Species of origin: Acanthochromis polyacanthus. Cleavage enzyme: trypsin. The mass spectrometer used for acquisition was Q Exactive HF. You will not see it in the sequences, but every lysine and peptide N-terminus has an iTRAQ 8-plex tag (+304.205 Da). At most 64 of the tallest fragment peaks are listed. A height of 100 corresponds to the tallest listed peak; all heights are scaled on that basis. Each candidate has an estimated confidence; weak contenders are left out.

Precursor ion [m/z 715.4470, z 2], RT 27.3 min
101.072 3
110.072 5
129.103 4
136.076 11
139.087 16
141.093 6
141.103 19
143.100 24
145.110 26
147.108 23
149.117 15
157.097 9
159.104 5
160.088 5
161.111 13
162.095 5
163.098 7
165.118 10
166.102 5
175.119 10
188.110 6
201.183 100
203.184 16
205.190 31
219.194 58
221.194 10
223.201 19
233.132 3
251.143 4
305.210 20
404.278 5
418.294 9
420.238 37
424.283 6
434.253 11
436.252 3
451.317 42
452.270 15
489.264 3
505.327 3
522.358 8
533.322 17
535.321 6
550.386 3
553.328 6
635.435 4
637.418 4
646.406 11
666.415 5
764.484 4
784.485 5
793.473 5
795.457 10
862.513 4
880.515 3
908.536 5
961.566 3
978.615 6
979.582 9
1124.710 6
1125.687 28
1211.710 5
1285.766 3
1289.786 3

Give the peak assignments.
y1+ = 451.32 | y2+ = 550.39 | y3+ = 637.42 | y4+ = 784.49 | b1+ = 420.24 | b2+ = 533.32 | b3+ = 646.41 | b4+ = 793.47 | b6+ = 979.58 | b6-H2O+ = 961.57 | a2+ = 505.33 | intact tag = 305.21

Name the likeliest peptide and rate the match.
{"DIIFSVK": 0.99}

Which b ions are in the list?
b1, b2, b3, b4 and b6.

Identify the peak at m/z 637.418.
m/z 637.418 is y3+: the last 3 residues (SVK), charge 1+.

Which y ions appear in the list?
y1, y2, y3 and y4.